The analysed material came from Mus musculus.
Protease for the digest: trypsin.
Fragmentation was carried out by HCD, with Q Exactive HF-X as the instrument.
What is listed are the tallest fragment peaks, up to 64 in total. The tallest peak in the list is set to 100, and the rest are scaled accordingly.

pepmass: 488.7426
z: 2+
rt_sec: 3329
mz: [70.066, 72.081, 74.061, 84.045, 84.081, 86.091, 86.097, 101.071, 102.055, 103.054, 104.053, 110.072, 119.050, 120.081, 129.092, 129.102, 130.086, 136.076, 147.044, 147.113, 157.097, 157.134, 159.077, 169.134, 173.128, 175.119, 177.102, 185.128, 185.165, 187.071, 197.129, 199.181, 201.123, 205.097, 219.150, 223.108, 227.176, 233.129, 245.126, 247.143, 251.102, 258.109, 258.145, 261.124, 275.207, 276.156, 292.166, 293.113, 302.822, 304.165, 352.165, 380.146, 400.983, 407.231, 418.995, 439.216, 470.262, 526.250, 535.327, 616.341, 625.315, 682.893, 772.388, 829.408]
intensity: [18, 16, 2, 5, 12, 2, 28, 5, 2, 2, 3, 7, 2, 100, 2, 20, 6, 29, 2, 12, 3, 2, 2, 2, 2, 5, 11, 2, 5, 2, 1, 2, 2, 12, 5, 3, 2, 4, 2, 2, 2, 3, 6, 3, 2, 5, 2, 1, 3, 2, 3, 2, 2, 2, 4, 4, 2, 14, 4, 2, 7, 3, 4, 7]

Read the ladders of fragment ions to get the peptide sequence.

The 2+ precursor at m/z 488.7426 corresponds to a neutral mass of 975.471 Da.

From a start of water plus a proton (19.018), the y ions read from the C-terminal end:
y1 147.113: +128.095 = K
y2 276.156: +129.043 = E
y3 439.216: +163.060 = Y
y4 526.250: +87.034 = S
y5 625.315: +99.065 = V
y6 772.388: +147.073 = F
y7 829.408: +57.020 = G
Beyond the last y ion, up to the whole peptide (MH+): 147.07 = F

b series | from N-terminus | start H+ (1.007):
b2 205.097: +204.090 = tentatively F + G, order unknown
b3 352.165: +147.068 = F

With a calculated mass of 975.470 Da, FGFVSYEK is the matched peptide.

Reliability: firm, 99%
Annotation:
mz,ion
147.113,y1
276.156,y2
439.216,y3
526.250,y4
625.315,y5
772.388,y6
829.408,y7
205.097,b2
352.165,b3
129.102,y1-H2O
130.086,y1-NH3
258.145,y2-H2O
177.102,a2
219.150,int(FV-CO)
223.108,int(SY-CO)
247.143,int(FV)
251.102,int(SY)
293.113,int(YE)
304.165,int(GFV)
380.146,int(SYE)
72.081,V immonium
84.045,E-H2O immonium
84.081,K-NH3 immonium
102.055,E immonium
120.081,F immonium
136.076,Y immonium